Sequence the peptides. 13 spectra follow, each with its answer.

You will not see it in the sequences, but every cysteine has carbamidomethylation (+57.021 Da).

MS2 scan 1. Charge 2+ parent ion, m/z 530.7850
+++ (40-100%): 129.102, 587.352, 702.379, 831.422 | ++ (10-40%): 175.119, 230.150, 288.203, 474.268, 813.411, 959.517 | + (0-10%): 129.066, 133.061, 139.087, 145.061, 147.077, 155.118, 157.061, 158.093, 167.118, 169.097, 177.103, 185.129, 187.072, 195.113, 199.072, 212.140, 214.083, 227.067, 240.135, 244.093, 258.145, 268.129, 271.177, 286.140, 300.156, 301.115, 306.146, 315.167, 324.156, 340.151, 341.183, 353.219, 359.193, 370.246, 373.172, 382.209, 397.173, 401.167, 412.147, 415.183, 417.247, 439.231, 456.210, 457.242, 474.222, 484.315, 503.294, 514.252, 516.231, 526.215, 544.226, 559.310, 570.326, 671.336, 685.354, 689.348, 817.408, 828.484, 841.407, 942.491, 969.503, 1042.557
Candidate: TKEDLGEIR
Confidence: 99%
Next best: nothing close
PTMs: none
Calculated mass: 1059.5560 Da
Backbone bonds with an ion: 8 of 8
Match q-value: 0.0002
Peak labels: 158.093 = y1-NH3 | 175.119 = y1 | 187.072 = int GE | 212.140 = b2-H2O | 230.150 = b2 | 240.135 = int KE-H2O | 258.145 = int KE | 271.177 = y2-NH3 | 286.140 = int DLG | 288.203 = y2 | 300.156 = int LGE | 341.183 = b3-H2O | 359.193 = b3 | 373.172 = int KED | 415.183 = int EDLG | 417.247 = y3 | 456.210 = b4-H2O | 457.242 = y4-NH3 | 474.222 = b4 | 474.268 = y4 | 570.326 = y5-NH3 | 587.352 = y5 | 685.354 = y6-NH3 | 702.379 = y6 | 813.411 = y7-H2O | 831.422 = y7 | 942.491 = y8-NH3 | 959.517 = y8

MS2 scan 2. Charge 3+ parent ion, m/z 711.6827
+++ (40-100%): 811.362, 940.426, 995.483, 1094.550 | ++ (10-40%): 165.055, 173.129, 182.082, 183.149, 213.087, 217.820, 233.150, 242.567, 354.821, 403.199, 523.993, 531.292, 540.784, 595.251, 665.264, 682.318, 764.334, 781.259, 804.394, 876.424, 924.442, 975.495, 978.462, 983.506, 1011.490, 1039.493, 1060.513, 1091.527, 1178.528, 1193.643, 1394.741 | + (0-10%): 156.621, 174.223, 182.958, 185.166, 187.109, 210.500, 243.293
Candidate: KFPTGFM(ox)DVVAIERTNEY
Confidence: 90%
Next best: nothing close
PTMs: oxidation on M7
Calculated mass: 2132.0248 Da
Backbone bonds with an ion: 8 of 17
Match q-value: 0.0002
Peak labels: 182.082 = y1 | 403.199 = int FPTG | 531.292 = b5 | 665.264 = int PTGFM(ox)D | 682.318 = y5 | 811.362 = y6 | 876.424 = b8-CH4SO | 924.442 = y7 | 940.426 = b8 | 975.495 = b9-CH4SO | 978.462 = y8-NH3 | 995.483 = y8 | 1039.493 = b9 | 1094.550 = y9

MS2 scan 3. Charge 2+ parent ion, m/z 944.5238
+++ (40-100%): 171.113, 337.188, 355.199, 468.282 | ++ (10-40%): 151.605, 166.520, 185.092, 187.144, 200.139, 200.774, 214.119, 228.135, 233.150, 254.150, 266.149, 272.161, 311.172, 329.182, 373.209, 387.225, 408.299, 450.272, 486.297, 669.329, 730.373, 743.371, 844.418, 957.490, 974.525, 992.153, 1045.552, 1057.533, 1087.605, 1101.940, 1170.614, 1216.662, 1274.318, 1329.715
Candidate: AVTTITGSKDLQNVNITL
Confidence: 90%
Next best: nothing close
PTMs: none
Calculated mass: 1887.0313 Da
Backbone bonds with an ion: 8 of 17
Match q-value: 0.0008
Peak labels: 171.113 = b2 | 200.139 = int NI-CO | 214.119 = int NV | 228.135 = int NI | 233.150 = y2 | 254.150 = b3-H2O | 272.161 = b3 | 311.172 = int NIT-H2O | 329.182 = int NIT | 355.199 = b4-H2O | 373.209 = b4 | 468.282 = b5-H2O | 486.297 = b5 | 957.490 = b10-NH3 | 974.525 = b10 | 1087.605 = b11 | 1329.715 = b13

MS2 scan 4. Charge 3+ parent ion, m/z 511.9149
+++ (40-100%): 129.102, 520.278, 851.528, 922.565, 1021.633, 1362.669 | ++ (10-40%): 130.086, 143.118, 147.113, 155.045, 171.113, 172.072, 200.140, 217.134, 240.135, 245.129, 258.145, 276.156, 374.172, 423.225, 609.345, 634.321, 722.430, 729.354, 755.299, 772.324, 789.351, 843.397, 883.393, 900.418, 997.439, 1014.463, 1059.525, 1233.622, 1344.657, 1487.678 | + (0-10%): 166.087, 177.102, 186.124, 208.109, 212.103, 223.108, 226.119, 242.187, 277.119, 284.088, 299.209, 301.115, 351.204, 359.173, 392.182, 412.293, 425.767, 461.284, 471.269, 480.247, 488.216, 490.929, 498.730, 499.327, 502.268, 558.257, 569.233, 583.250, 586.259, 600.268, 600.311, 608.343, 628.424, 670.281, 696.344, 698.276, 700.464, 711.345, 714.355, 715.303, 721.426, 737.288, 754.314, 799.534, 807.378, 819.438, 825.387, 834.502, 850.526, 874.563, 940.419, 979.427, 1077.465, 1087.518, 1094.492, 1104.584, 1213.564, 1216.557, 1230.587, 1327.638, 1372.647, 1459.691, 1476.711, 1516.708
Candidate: GNEEREGKNPFEK
Confidence: 99%
Next best: nothing close
PTMs: none
Calculated mass: 1532.7219 Da
Backbone bonds with an ion: 12 of 12
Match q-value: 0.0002
Peak labels: 129.102 = y1-H2O | 130.086 = y1-NH3 | 147.113 = y1 | 155.045 = b2-NH3 | 172.072 = b2 | 186.124 = int GK | 212.103 = int NP | 217.134 = int PF-CO | 245.129 = int PF | 258.145 = y2-H2O | 276.156 = y2 | 277.119 = int FE | 284.088 = b3-NH3 | 301.115 = b3 | 359.173 = int NPF | 374.172 = int PFE | 423.225 = y3 | 471.269 = int REGK | 488.216 = int NPFE | 498.730 = b9-H2O²⁺ | 502.268 = y4-H2O | 520.278 = y4 | 569.233 = b5-NH3 | 586.259 = b5 | 634.321 = y5 | 698.276 = b6-NH3 | 715.303 = b6 | 754.314 = b7-H2O | 755.299 = b7-NH3 | 772.324 = b7 | 819.438 = y7 | 883.393 = b8-NH3 | 900.418 = b8 | 997.439 = b9-NH3 | 1014.463 = b9 | 1094.492 = b10-NH3 | 1104.584 = y9 | 1233.622 = y10 | 1344.657 = y11-H2O | 1362.669 = y11 | 1459.691 = y12-NH3 | 1476.711 = y12

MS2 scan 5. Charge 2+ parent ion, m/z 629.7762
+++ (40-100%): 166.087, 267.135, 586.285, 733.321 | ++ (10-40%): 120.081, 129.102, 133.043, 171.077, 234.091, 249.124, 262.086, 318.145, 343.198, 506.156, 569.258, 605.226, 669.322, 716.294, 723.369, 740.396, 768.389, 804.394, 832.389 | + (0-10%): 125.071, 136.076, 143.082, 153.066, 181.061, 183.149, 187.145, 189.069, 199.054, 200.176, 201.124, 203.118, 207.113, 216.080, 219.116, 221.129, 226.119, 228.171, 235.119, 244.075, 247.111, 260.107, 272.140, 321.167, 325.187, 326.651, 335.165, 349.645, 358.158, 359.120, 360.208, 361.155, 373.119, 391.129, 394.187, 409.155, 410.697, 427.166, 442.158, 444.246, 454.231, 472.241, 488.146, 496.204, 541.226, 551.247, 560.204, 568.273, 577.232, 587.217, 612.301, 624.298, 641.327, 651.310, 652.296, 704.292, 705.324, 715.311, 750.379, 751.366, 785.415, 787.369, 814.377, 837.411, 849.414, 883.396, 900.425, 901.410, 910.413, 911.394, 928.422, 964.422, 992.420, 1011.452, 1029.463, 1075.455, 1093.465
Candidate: KVDENM(ox)VCTF
Confidence: 99%
Next best: nothing close
PTMs: oxidation on M6
Calculated mass: 1257.5370 Da
Backbone bonds with an ion: 8 of 9
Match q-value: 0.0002
Peak labels: 120.081 = F immonium | 133.043 = C(cam) immonium | 166.087 = y1 | 200.176 = a2 | 219.116 = int M(ox)V-CO | 228.171 = b2 | 234.091 = int NM(ox)-CO | 247.111 = int M(ox)V | 249.124 = y2-H2O | 260.107 = int VC | 262.086 = int NM(ox) | 267.135 = y2 | 325.187 = b3-H2O | 343.198 = b3 | 358.158 = b6-H2O²⁺ | 359.120 = int DEN | 361.155 = int NM(ox)V | 373.119 = int ENM(ox)-H2O | 391.129 = int ENM(ox) | 409.155 = y3-H2O | 427.166 = y3 | 444.246 = a4 | 454.231 = b4-H2O | 472.241 = b4 | 506.156 = int DENM(ox) | 568.273 = b5-H2O | 569.258 = b5-NH3 | 586.285 = b5 | 669.322 = b6-CH4SO | 705.324 = a6 | 715.311 = b6-H2O | 716.294 = b6-NH3 | 733.321 = b6 | 768.389 = b7-CH4SO | 804.394 = a7 | 814.377 = b7-H2O | 832.389 = b7 | 928.422 = b8-CH4SO | 964.422 = a8 | 992.420 = b8 | 1029.463 = b9-CH4SO | 1075.455 = b9-H2O | 1093.465 = b9

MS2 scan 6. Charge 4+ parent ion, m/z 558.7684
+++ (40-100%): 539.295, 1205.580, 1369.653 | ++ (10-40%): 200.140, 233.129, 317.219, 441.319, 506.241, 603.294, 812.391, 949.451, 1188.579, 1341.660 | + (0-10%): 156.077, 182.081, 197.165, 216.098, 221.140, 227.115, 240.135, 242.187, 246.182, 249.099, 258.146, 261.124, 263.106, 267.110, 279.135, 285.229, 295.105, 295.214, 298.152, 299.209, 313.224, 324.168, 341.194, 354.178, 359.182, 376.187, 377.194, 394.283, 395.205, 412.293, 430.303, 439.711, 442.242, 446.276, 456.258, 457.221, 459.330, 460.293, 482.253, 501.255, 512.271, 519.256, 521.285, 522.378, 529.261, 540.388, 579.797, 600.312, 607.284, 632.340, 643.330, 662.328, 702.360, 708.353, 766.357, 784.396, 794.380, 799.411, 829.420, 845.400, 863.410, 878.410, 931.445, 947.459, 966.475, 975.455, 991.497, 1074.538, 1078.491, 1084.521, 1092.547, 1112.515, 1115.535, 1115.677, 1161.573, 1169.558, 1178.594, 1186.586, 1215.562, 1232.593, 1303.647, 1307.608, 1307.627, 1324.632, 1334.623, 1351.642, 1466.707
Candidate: KEHPDRDLTNYPYPSRPM(ox)
Confidence: 99%
Next best: nothing close
PTMs: oxidation on M18
Calculated mass: 2231.0430 Da
Backbone bonds with an ion: 11 of 17
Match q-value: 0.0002
Peak labels: 240.135 = b2-H2O | 258.146 = b2 | 263.106 = y2 | 341.194 = int PSR | 377.194 = b3-H2O | 395.205 = b3 | 439.711 = b7²⁺ | 442.242 = y4-CH4SO | 457.221 = b11³⁺ | 506.241 = y4 | 539.295 = y5-CH4SO | 603.294 = y5 | 607.284 = b5 | 702.360 = y6-CH4SO | 766.357 = y6 | 799.411 = y7-CH4SO | 845.400 = y7-H2O | 863.410 = y7 | 878.410 = b7 | 991.497 = b8 | 1074.538 = b9-H2O | 1092.547 = b9 | 1188.579 = b10-H2O | 1341.660 = a11 | 1351.642 = b11-H2O | 1369.653 = b11 | 1466.707 = b12

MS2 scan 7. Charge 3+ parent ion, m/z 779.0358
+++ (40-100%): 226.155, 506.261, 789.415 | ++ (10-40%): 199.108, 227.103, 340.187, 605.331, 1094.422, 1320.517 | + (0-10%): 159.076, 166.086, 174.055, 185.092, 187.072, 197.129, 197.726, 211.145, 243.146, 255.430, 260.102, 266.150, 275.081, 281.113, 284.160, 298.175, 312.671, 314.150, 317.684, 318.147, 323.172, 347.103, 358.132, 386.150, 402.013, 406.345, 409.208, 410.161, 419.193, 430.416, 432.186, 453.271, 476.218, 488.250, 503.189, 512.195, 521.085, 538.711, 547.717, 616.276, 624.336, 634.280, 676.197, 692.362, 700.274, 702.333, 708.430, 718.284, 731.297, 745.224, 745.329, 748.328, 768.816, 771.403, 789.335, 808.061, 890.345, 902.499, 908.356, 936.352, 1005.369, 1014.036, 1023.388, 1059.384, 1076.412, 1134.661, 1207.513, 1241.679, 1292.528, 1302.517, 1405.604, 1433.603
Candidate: DACNKEW(diox)SAPELLPSVPKDF
Confidence: 90%
Next best: nothing close
PTMs: dioxidation on W7
Calculated mass: 2334.0838 Da
Backbone bonds with an ion: 15 of 19
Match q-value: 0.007
Peak labels: 159.076 = a2 | 166.086 = y1 | 185.092 = int PS | 187.072 = b2 | 197.129 = int VP | 199.108 = int PE-CO | 211.145 = int LP | 226.155 = int PK | 227.103 = int PE | 243.146 = int NK | 266.150 = int PSV-H2O | 275.081 = int CN | 281.113 = y2 | 284.160 = int PSV | 298.175 = int LPS | 340.187 = int PEL | 347.103 = b3 | 409.208 = y3 | 453.271 = int PELL | 488.250 = y4-H2O | 503.189 = b8-H2O²⁺ | 506.261 = y4 | 512.195 = b8²⁺ | 538.711 = b9-H2O²⁺ | 547.717 = b9²⁺ | 605.331 = y5 | 624.336 = int PSVPKD | 692.362 = y6 | 700.274 = b6-H2O | 718.284 = b6 | 771.403 = y7-H2O | 789.415 = y7 | 902.499 = y8 | 908.356 = a7 | 936.352 = b7 | 1005.369 = b8-H2O | 1023.388 = b8 | 1076.412 = b9-H2O | 1094.422 = b9 | 1241.679 = y11 | 1292.528 = a11 | 1302.517 = b11-H2O | 1320.517 = b11 | 1405.604 = a12 | 1433.603 = b12

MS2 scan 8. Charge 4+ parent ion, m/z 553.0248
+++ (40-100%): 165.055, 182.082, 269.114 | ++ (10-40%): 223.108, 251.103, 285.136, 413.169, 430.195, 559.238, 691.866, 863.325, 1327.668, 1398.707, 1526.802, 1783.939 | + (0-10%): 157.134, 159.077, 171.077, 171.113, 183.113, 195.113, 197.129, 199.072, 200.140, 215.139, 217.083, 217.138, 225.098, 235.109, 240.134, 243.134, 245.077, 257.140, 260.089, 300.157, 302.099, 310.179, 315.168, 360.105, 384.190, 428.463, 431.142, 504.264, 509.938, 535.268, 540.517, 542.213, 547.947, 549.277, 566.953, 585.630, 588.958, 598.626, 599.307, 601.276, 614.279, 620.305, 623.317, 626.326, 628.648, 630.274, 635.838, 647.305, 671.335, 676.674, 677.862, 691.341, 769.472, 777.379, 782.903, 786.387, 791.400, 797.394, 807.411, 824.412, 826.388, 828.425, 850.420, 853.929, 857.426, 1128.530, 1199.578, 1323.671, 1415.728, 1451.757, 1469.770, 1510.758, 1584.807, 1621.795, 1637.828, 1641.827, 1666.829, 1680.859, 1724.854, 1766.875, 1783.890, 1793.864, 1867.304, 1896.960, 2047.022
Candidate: KADDEAQKDRIGAKN(deam)GLESY
Confidence: 90%
Next best: nothing close
PTMs: deamidation on N15
Calculated mass: 2208.0659 Da
Backbone bonds with an ion: 14 of 19
Peak labels: 171.113 = int IG | 182.082 = y1 | 183.113 = b2-NH3 | 199.072 = int ES-H2O | 200.140 = b2 | 215.139 = int LE-CO | 217.083 = int ES | 243.134 = int LE | 245.077 = int DE | 251.103 = y2-H2O | 269.114 = y2 | 300.157 = int GLE | 302.099 = int ADD | 315.168 = b3 | 360.105 = int DDE | 413.169 = b4-NH3 | 430.195 = b4 | 431.142 = int ADDE | 542.213 = b5-NH3 | 547.947 = b15³⁺ | 559.238 = b5 | 566.953 = b16³⁺ | 630.274 = b6 | 676.674 = b19³⁺ | 691.341 = b13-NH3²⁺ | 1323.671 = y12 | 1327.668 = b12 | 1398.707 = b13 | 1451.757 = y13 | 1526.802 = b14 | 1641.827 = b15

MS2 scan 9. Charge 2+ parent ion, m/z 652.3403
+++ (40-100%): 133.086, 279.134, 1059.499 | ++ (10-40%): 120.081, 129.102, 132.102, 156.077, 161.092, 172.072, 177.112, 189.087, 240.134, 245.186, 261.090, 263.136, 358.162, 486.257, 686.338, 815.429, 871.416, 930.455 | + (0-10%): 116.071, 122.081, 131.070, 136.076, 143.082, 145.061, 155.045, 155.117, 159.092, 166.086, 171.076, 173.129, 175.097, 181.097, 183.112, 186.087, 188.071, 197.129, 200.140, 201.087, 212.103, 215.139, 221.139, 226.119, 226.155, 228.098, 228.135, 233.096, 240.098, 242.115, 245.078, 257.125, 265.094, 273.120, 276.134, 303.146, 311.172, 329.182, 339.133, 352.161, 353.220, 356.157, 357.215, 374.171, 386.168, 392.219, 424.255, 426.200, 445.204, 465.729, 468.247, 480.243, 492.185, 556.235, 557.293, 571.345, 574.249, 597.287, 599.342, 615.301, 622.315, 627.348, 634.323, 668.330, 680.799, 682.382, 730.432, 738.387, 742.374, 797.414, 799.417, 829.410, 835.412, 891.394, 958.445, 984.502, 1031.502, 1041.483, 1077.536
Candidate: TSGQAEKLDEIL
Confidence: 99%
Next best: nothing close
PTMs: none
Calculated mass: 1302.6667 Da
Backbone bonds with an ion: 8 of 11
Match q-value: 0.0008
Peak labels: 132.102 = y1 | 161.092 = a2 | 171.076 = b2-H2O | 189.087 = b2 | 228.098 = b3-H2O | 245.186 = y2 | 257.125 = int GQA | 273.120 = int SGQ | 311.172 = int AEK-H2O | 329.182 = int AEK | 356.157 = b4-H2O | 357.215 = int KLD | 358.162 = int LDE | 374.171 = b4 | 386.168 = int GQAE | 445.204 = b5 | 465.729 = b9²⁺ | 486.257 = int EKLD | 556.235 = b6-H2O | 574.249 = b6 | 730.432 = y6 | 797.414 = b8-H2O | 815.429 = b8 | 930.455 = b9 | 1031.502 = a10 | 1041.483 = b10-H2O | 1059.499 = b10

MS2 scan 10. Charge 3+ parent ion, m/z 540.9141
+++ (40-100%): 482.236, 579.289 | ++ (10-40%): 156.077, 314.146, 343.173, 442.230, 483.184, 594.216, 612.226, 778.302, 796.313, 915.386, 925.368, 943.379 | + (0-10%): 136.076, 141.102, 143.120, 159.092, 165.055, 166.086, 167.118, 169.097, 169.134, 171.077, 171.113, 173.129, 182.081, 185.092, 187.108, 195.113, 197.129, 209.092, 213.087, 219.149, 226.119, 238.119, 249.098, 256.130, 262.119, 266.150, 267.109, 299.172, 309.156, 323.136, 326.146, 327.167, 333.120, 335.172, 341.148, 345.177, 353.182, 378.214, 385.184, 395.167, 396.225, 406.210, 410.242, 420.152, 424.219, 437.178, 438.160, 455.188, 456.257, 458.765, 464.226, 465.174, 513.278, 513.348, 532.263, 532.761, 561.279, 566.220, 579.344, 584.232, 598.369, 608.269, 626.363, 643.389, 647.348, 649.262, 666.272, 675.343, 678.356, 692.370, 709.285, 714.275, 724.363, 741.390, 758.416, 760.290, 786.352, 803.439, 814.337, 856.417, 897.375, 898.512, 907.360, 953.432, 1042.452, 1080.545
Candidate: ESEHEPSFVPPASAH
Confidence: 99%
Next best: nothing close
PTMs: none
Calculated mass: 1619.7216 Da
Backbone bonds with an ion: 10 of 14
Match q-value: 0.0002
Peak labels: 141.102 = int PA-CO | 156.077 = y1 | 167.118 = int PP-CO | 169.097 = int PA | 169.134 = int VP-CO | 185.092 = int PS | 195.113 = int PP | 197.129 = int VP | 238.119 = int PAS-H2O | 249.098 = int EH-H2O | 256.130 = int PAS | 266.150 = int PPA | 267.109 = int EH | 314.146 = y3 | 327.167 = int PASA | 353.182 = int PPAS | 385.184 = y4 | 424.219 = int PPASA | 455.188 = a4 | 464.226 = y5-H2O | 465.174 = b4-H2O | 482.236 = y5 | 483.184 = b4 | 561.279 = y6-H2O | 579.289 = y6 | 584.232 = a5 | 594.216 = b5-H2O | 612.226 = b5 | 678.356 = y7 | 709.285 = b6 | 778.302 = b7-H2O | 796.313 = b7 | 915.386 = a8 | 925.368 = b8-H2O | 943.379 = b8 | 1042.452 = b9

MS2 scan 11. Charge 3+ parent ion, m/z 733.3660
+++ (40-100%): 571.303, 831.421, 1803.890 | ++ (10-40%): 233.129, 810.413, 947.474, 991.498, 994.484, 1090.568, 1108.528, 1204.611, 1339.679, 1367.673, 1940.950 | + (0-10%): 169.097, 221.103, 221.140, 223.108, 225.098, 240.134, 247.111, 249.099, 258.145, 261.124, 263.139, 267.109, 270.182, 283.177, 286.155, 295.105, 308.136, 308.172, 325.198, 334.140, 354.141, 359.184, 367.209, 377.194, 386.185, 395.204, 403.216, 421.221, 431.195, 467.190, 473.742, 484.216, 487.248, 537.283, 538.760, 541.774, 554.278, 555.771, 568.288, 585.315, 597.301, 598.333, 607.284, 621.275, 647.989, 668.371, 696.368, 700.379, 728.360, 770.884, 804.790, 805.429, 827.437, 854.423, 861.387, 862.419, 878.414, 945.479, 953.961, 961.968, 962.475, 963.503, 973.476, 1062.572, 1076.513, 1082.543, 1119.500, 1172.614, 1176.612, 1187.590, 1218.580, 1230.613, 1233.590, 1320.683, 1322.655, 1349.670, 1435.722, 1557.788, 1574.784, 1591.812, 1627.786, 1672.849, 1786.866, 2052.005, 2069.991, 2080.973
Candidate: KEHPDRDLVNYPYPARPM
Confidence: 99%
Next best: nothing close
PTMs: none
Calculated mass: 2197.0739 Da
Backbone bonds with an ion: 12 of 17
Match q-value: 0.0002
Peak labels: 169.097 = int PA | 233.129 = int YP-CO | 240.134 = b2-H2O | 247.111 = y2 | 249.099 = int EH-H2O | 258.145 = b2 | 261.124 = int YP | 267.109 = int EH | 286.155 = y5²⁺ | 325.198 = int PAR | 367.209 = a3 | 377.194 = b3-H2O | 386.185 = y3-NH3 | 395.204 = b3 | 403.216 = y3 | 431.195 = b7-NH3²⁺ | 484.216 = int PDRD | 487.248 = b8-H2O²⁺ | 554.278 = y5-NH3 | 571.303 = y5 | 585.315 = int PYPAR | 597.301 = int PDRDL | 607.284 = b5 | 696.368 = int PDRDLV | 831.421 = y7 | 861.387 = b7-NH3 | 878.414 = b7 | 961.968 = y16-H2O²⁺ | 962.475 = y16-H2O²⁺ isotope | 963.503 = a8 | 991.498 = b8 | 994.484 = y8 | 1062.572 = a9 | 1090.568 = b9 | 1108.528 = y9 | 1176.612 = a10 | 1187.590 = b10-NH3 | 1204.611 = b10 | 1320.683 = y11 | 1339.679 = a11 | 1349.670 = b11-H2O | 1367.673 = b11 | 1574.784 = y13-NH3 | 1591.812 = y13 | 1627.786 = b13 | 1786.866 = y15-NH3 | 1803.890 = y15 | 1940.950 = y16 | 2069.991 = y17

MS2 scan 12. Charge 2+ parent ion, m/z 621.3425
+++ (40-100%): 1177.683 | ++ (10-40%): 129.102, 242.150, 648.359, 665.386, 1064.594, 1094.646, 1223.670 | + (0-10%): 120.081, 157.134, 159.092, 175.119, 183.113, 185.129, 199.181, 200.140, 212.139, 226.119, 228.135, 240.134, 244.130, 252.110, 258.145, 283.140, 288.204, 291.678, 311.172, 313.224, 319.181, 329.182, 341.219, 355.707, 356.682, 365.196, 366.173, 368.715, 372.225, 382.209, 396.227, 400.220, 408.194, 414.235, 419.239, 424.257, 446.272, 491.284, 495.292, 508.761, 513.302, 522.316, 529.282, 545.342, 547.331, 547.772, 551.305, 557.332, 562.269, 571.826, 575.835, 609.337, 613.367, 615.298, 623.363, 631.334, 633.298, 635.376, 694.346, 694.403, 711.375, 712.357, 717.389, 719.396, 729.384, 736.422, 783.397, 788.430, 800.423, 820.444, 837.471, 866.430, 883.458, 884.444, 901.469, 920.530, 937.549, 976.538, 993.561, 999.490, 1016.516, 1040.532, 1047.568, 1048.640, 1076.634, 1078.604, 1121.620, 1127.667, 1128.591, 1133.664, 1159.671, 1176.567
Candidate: IAGVTAPPGRRM(ox)
Confidence: 99%
Next best: nothing close
PTMs: oxidation on M12
Calculated mass: 1240.6710 Da
Backbone bonds with an ion: 8 of 11
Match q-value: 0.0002
Peak labels: 157.134 = a2 | 185.129 = b2 | 242.150 = b3 | 313.224 = a4 | 341.219 = b4 | 356.682 = y6-NH3²⁺ | 365.196 = y6²⁺ | 424.257 = b5-H2O | 495.292 = b6-H2O | 513.302 = b6 | 529.282 = y10²⁺ | 615.298 = y5-NH3 | 665.386 = y6-CH4SO | 712.357 = y6-NH3 | 729.384 = y6 | 736.422 = y7-CH4SO | 783.397 = y7-NH3 | 800.423 = y7 | 837.471 = y8-CH4SO | 883.458 = y8-H2O | 884.444 = y8-NH3 | 901.469 = y8 | 920.530 = b10 | 993.561 = y10-CH4SO | 1040.532 = y10-NH3 | 1048.640 = a11 | 1064.594 = y11-CH4SO | 1076.634 = b11 | 1128.591 = y11

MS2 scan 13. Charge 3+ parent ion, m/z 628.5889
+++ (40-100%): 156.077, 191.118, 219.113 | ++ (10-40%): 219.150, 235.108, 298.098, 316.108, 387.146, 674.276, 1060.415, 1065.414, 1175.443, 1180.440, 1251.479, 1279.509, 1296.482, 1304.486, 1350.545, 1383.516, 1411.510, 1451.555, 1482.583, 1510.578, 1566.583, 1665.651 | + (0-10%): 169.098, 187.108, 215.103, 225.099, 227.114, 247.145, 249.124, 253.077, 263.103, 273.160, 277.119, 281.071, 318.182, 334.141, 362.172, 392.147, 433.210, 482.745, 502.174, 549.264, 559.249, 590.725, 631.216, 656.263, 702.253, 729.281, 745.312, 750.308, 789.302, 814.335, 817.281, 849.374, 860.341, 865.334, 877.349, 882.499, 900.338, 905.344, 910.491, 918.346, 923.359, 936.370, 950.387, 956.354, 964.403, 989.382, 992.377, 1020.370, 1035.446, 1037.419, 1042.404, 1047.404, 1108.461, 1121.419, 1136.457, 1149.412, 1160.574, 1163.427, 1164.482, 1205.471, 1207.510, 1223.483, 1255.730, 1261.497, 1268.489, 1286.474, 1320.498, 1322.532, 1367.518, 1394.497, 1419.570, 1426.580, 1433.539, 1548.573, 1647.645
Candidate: AFVDFEDSRDAEDACH
Confidence: 99%
Next best: nothing close
PTMs: only the fixed ones
Calculated mass: 1882.7428 Da
Backbone bonds with an ion: 13 of 15
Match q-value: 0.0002
Peak labels: 156.077 = y1 | 187.108 = int VD-CO | 191.118 = a2 | 215.103 = int VD | 219.113 = b2 | 219.150 = int FV-CO | 235.108 = int DF-CO | 247.145 = int FV | 249.124 = int FE-CO | 263.103 = int DF | 277.119 = int FE | 298.098 = y2-H2O | 316.108 = y2 | 318.182 = b3 | 362.172 = int FVD | 387.146 = y3 | 392.147 = int DFE | 433.210 = b4 | 502.174 = y4 | 631.216 = y5 | 702.253 = y6 | 817.281 = y7 | 956.354 = y8-NH3 | 1042.404 = y9-H2O | 1060.415 = y9 | 1175.443 = y10 | 1286.474 = y11-H2O | 1304.486 = y11 | 1433.539 = y12-H2O | 1451.555 = y12 | 1548.573 = y13-H2O | 1566.583 = y13 | 1647.645 = y14-H2O | 1665.651 = y14

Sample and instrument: The analysed material came from Caenorhabditis elegans. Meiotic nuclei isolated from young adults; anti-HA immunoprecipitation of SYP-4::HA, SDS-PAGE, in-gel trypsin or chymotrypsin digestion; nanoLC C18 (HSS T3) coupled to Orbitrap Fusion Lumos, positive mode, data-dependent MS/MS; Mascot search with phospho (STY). The peptides result from digestion with chymotrypsin.